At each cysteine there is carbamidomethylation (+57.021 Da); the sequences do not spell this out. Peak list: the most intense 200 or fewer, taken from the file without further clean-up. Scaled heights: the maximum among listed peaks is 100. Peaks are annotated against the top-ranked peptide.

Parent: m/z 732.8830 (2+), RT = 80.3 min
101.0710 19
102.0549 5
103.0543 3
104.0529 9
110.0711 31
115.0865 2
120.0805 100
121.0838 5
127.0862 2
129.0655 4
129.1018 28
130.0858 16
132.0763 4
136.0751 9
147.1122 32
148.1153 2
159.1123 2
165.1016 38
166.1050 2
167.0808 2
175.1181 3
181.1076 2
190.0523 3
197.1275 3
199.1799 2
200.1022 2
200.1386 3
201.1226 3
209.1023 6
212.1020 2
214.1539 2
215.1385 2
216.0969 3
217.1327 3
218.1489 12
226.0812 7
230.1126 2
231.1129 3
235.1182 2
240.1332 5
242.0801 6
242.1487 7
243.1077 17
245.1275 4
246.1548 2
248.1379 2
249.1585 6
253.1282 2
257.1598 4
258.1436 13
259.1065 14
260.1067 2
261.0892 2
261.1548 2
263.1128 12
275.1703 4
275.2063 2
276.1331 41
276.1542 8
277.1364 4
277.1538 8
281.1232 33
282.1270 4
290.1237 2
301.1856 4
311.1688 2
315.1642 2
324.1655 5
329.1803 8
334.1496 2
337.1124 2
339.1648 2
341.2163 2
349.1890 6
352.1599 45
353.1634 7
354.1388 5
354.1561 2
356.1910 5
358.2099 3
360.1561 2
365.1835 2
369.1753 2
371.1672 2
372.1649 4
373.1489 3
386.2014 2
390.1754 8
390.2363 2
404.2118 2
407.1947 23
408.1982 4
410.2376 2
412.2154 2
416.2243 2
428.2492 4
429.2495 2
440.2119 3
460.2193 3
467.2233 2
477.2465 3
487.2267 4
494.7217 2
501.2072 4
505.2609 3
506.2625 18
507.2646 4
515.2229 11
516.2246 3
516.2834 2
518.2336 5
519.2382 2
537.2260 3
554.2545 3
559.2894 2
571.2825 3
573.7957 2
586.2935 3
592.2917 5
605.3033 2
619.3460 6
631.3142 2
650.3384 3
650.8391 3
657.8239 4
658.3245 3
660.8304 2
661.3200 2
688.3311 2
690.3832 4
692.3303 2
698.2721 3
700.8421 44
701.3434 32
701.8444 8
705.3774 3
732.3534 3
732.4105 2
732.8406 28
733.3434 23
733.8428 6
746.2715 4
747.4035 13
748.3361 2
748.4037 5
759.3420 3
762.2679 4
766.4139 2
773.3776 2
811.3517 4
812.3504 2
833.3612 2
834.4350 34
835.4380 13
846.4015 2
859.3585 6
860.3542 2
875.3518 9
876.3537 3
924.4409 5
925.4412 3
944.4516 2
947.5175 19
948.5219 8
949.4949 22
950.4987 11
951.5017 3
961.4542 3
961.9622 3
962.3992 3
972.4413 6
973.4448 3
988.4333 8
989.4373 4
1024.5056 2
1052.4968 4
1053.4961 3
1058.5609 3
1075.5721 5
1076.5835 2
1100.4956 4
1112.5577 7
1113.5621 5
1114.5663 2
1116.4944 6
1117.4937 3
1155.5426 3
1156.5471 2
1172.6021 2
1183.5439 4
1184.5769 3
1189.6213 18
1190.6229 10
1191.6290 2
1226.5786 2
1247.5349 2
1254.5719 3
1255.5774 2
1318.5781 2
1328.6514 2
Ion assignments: 147.1122: y(1) +K, 276.1542: y(2) +E, 407.1947: y(3) +M, 506.2625: y(4) +V, 619.3460: y(5) +I, 690.3832: y(6) +A, 747.4035: y(7) +G, 834.4350: y(8) +S, 947.5175: y(9) +L, 1075.5721: y(10) +Q, 276.1331: b(2) +FQ, 390.1754: b(3) +N, 518.2336: b(4) +Q, 631.3142: b(5) +L, 846.4015: b(8) +SGA, 1058.5609: b(10) +IV, 129.1018: y(1)-H2O, 130.0858: y(1)-NH3, 258.1436: y(2)-H2O, 1172.6021: y(11)-NH3, 650.3384: y(12)-H2O++, 259.1065: b(2)-NH3, 372.1649: b(3)-H2O, 373.1489: b(3)-NH3, 501.2072: b(4)-NH3, 248.1379: a(2), 129.0655: internal-GA, 201.1226: internal-LS, 214.1539: internal-QL-CO, 216.0969: internal-SGA, 231.1129: internal-VM, 242.1487: internal-QL, 243.1077: internal-QN, 261.0892: internal-ME, 311.1688: internal-QLS-H2O, 329.1803: internal-QLS, 341.2163: internal-GAIV, 356.1910: internal-NQL, 360.1561: internal-VME, 371.1672: internal-QNQ, 386.2014: internal-QLSG, 101.0710: immonium Q, 102.0549: immonium E, 104.0529: immonium M, 120.0805: immonium F, 121.0838: immonium F 13C, 148.1153: y(1) 13C, 277.1364: b(2) 13C, 408.1982: y(3) 13C, 507.2646: y(4) 13C, 519.2382: b(4) 13C, 650.8391: y(12)-H2O++ 13C, 748.4037: y(7) 13C, 835.4380: y(8) 13C, 948.5219: y(9) 13C, 1076.5835: y(10) 13C
Rank 1: FQNQLSGAIVMEK - 99%
Calculated mass: 1463.7442 Da; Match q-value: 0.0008; Measured neutral mass: 1463.751 Da; Residues the ladder does not order: F1-Q2

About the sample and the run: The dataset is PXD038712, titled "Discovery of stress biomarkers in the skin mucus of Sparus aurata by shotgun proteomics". Organism of origin: Sparus aurata. Experimental condition: material: skin mucus; treatment: hypoxia. The peptides result from digestion with trypsin. The experiment used Q Exactive as its mass spectrometer.